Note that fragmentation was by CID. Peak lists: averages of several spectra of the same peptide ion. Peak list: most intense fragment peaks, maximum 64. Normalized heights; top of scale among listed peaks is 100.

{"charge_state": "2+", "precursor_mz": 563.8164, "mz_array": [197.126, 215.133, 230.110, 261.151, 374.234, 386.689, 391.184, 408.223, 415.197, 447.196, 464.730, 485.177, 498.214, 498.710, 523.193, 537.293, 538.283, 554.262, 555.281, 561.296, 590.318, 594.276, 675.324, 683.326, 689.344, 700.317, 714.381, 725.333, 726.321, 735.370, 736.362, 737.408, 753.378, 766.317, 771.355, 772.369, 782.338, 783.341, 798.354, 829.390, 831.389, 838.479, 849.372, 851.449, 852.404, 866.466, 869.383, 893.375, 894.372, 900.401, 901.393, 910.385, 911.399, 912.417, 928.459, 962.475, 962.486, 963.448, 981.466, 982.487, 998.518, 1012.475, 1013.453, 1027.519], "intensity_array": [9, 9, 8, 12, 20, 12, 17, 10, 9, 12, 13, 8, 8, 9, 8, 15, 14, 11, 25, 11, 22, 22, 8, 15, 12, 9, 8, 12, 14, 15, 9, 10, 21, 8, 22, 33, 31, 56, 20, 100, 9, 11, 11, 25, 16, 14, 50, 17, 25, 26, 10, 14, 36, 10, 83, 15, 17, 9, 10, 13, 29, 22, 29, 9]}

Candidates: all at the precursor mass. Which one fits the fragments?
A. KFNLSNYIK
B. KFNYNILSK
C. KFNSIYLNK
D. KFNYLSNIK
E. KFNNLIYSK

Answer: C, KFNSIYLNK.

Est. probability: 99%
Matched peaks:
261.15,y(2)
374.23,y(3)
537.29,y(4)
737.41,y(6)
851.45,y(7)
998.52,y(8)
590.32,b(5)
753.38,b(6)
866.47,b(7)
735.37,b(6)-H2O
736.36,b(6)-NH3
962.49,b(8)-H2O
838.48,a(7)